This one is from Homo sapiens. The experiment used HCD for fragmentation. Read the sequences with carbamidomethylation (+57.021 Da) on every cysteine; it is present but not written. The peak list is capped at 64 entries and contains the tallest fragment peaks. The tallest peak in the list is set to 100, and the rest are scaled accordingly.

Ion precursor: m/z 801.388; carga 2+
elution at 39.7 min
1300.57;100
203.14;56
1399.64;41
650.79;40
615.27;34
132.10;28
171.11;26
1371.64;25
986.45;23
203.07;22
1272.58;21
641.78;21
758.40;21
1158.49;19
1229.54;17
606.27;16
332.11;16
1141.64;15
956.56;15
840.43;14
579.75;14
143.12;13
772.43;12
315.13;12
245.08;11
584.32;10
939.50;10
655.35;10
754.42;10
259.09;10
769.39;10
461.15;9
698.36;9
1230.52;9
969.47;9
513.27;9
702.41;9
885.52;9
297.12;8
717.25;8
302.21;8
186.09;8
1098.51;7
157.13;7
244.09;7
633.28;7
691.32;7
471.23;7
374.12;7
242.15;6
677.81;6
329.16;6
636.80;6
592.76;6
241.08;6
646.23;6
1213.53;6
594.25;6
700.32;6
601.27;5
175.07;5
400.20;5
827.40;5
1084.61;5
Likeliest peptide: SDEEGQALRGDAAVAL
Match probability: 0.99
Lower-ranked matches: -
Modifications: none
Elemental formula: C65H108N20O27
Theoretical neutral mass: 1600.7693 Da
Share of listed intensity explained: 77%
Cleavages seen: 13 of 15
Protein match: Ras-related protein Rab-17 (RAB17, Q9H0T7)
Location: 184-199
Species: Homo sapiens
Neutral mass: 1600.761 Da
Order not shown by the fragments: S1-D2, G10-D11
Matched peaks:
1300.57;100 b13
203.14;56 y2
1399.64;41 b14
650.79;40 b13 2+
615.27;34 b12 2+
132.10;28 y1
171.11;26 AV internal
1371.64;25 a14
986.45;23 b9
203.07;22 b2
1272.58;21 a13
641.78;21 b13-H2O 2+
758.40;21 unassigned
1158.49;19 b11
1229.54;17 b12
606.27;16 b12-H2O 2+
332.11;16 b3
1141.64;15 y12
956.56;15 unassigned
840.43;14 unassigned
579.75;14 b11 2+
143.12;13 AV-CO internal
772.43;12 y8
315.13;12 EGQ internal
245.08;11 DE internal
584.32;10 unassigned
939.50;10 unassigned
655.35;10 unassigned
754.42;10 y8-H2O
259.09;10 EE internal
769.39;10 unassigned
461.15;9 b4
698.36;9 unassigned
1230.52;9 unassigned
969.47;9 unassigned
513.27;9 unassigned
702.41;9 unassigned
885.52;9 y9
297.12;8 EGQ-H2O internal
717.25;8 unassigned
302.21;8 y3
186.09;8 GQ internal
1098.51;7 unassigned
157.13;7 unassigned
244.09;7 GDA internal
633.28;7 unassigned
691.32;7 b14-H2O 2+
471.23;7 unassigned
374.12;7 DEE internal
242.15;6 AAV internal
677.81;6 unassigned
329.16;6 RGD internal
636.80;6 unassigned
592.76;6 unassigned
241.08;6 EE-H2O internal
646.23;6 b6
1213.53;6 unassigned
594.25;6 unassigned
700.32;6 b14 2+
601.27;5 unassigned
175.07;5 a2
400.20;5 RGDA internal
827.40;5 unassigned
1084.61;5 y11